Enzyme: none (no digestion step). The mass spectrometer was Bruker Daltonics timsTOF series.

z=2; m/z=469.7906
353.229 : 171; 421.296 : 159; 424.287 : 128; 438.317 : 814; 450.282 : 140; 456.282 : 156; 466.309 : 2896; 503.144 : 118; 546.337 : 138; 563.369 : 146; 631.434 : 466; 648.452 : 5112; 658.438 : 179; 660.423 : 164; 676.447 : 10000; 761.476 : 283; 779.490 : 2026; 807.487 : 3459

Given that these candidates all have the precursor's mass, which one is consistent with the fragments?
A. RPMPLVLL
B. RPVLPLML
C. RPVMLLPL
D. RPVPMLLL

B - RPVLPLML. Per candidate, the matched b and y ions number 1 for A, 5 for B, 2 for C and 3 for D.

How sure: 0.99
What each peak is: b3 (353.229); b4 (466.309); b5 (563.369); b6 (676.447); b7 (807.487); b5-NH3 (546.337); b6-H2O (658.438); a4 (438.317); a6 (648.452); a7 (779.490)